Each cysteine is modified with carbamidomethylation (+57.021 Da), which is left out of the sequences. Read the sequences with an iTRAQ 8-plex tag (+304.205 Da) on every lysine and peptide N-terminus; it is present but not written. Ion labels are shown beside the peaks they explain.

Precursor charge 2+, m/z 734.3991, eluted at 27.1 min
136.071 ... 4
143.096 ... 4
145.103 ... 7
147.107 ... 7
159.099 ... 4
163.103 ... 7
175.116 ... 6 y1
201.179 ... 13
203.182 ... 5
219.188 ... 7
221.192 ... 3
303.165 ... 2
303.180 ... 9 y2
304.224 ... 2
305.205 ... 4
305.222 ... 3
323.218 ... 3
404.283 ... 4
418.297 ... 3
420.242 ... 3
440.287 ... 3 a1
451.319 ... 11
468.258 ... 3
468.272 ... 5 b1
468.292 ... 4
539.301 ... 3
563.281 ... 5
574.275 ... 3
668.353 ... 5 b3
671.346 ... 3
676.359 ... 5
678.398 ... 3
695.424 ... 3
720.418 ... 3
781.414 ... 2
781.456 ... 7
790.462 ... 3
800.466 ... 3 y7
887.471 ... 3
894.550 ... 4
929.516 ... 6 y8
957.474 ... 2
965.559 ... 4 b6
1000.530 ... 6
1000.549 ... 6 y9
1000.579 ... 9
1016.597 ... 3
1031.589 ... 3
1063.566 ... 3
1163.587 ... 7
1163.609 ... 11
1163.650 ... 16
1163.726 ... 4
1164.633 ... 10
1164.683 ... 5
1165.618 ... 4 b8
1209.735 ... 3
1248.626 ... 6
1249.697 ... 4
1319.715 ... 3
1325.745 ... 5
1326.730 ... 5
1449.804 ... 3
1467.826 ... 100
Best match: YAELLAAEQR
Match confidence: fairly high
Competing matches: none
Monoisotopic mass: 1466.8036 Da | Bonds covered: 6 of 9 | From protein: Peptidase S49 domain-containing protein (Ahy_A01g000265, A0A445EJV1) | Position in protein: 485-494 | Protein's organism: Arachis hypogaea

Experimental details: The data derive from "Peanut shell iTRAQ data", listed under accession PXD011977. Taxon: Arachis hypogaea. Experimental condition: run type: fraction series; material: shell; extract: high-pH reversed-phase peptide fraction; itraq channels: mixed treatment conditions. Digestion enzyme: trypsin. Mass spectrometer used: TripleTOF 5600.